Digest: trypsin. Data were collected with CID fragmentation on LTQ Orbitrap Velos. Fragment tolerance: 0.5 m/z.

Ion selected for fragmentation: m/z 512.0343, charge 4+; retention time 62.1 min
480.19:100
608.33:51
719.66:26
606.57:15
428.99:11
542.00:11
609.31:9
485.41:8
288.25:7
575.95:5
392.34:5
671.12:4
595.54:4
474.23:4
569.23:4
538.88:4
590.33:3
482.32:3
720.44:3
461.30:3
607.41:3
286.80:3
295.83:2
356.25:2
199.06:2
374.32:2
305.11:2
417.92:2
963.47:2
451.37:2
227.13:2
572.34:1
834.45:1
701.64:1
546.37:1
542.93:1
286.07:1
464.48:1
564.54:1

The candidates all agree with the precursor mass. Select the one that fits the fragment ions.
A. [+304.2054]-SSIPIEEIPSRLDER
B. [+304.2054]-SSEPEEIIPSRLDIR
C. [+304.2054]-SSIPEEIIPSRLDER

Option B: [+304.2054]-SSEPEEIIPSRLDIR. Looking at matched b and y ions, we get 2 for A, 13 for B and 2 for C.

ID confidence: 99%
Annotation:
m/z 288.25: y2
m/z 392.34: b1
m/z 428.99: y7^2
m/z 461.30: b2-18
m/z 480.19: y12^3
m/z 485.41: y8^2
m/z 538.88: b7^2
m/z 542.00: y9^2
m/z 590.33: b3-18
m/z 595.54: b8^2
m/z 606.57: y10^2
m/z 608.33: b3
m/z 609.31: b3+i
m/z 671.12: y11^2
m/z 719.66: y12^2